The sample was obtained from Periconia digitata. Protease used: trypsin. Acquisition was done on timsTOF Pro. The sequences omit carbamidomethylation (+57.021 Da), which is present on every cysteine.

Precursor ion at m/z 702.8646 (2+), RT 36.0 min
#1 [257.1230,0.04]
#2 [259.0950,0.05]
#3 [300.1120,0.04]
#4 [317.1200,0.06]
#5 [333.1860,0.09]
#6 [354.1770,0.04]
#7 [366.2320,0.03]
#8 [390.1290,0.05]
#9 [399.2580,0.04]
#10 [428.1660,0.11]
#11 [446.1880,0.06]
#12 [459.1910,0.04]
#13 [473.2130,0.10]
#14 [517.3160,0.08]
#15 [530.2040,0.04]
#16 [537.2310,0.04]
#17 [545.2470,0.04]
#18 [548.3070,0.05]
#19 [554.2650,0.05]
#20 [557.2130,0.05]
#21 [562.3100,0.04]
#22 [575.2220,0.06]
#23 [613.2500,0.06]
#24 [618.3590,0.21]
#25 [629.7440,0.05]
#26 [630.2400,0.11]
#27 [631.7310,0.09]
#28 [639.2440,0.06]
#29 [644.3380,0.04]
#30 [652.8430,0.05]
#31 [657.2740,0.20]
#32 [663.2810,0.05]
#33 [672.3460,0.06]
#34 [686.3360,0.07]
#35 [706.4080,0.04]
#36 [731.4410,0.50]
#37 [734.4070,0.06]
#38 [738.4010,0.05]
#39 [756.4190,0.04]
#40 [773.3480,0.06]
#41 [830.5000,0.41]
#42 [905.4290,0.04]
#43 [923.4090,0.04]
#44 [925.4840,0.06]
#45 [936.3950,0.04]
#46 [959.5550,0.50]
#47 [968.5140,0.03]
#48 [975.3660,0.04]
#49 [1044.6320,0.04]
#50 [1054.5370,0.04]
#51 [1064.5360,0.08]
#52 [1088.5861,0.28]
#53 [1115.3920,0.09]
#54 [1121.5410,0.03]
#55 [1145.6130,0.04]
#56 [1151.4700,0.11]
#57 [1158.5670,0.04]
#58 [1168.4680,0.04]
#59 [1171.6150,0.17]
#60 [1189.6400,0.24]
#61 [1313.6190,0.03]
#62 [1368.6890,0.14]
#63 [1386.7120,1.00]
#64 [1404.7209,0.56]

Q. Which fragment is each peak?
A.
y2: 333.1860
y4: 517.3160
y5: 618.3590
y6: 731.4410
y6(2+): 366.2320
y7: 830.5000
y8: 959.5550
y9: 1088.5861
y10: 1189.6400
b4: 446.1880
b5: 575.2220
y10-H2O: 1171.6150
b3-NH3: 300.1120
b5-H2O: 557.2130
b6-NH3: 657.2740
b10-H2O: 1054.5370
precursor: 1404.7209
int. LTAL: 399.2580

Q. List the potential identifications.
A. TNTEEVLTALWK
Confidence in the match: 99%

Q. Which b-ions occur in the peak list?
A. b4 and b5.